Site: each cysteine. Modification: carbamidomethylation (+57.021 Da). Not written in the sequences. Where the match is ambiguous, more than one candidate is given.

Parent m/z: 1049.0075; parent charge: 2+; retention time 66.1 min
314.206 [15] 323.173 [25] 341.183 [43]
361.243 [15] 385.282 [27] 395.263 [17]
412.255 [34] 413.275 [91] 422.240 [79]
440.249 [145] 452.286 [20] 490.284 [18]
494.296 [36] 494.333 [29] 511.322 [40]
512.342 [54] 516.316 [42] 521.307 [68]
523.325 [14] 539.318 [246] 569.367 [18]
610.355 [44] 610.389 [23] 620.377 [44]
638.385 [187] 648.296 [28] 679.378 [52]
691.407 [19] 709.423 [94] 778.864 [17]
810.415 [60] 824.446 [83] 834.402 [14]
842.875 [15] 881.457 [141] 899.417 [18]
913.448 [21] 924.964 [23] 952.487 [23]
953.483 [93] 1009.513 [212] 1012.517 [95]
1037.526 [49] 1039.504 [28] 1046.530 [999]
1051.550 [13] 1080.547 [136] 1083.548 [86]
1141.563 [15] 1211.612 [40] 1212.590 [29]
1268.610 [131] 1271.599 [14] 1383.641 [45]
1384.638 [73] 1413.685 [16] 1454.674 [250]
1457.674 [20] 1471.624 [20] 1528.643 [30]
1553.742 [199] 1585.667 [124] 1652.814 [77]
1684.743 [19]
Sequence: VSLLVGGDSMEDQFEELTK
Posterior probability: 90%
Not ruled out: none
Modified residues: none; Elemental formula: C90H145N21O34S; Theoretical neutral mass: 2095.9984 Da; Precursor error: +1.0 ppm; Intensity explained: 10%; Cleavages seen: 7 of 18; Precursor neutral mass: 2096.000 Da; Residues whose order the peaks leave open: V1-L3, D8-E15, L17-K19
Marked peaks:
mz,ion
361.24,y(3)
385.28,a(4)
395.26,b(4)-H2O
413.28,b(4)
490.28,y(4)
494.33,b(5)-H2O
512.34,b(5)
569.37,b(6)
842.88,y(15)^2
899.42,y(16)^2
1471.62,y(12)
1528.64,y(13)
1585.67,y(14)
1684.74,y(15)

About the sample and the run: Derived from Arabidopsis thaliana. Experimental condition: extract: IgG bead affinity purification, in-gel tryptic digest. Peptides were produced with trypsin as the protease. Which instrument? maXis.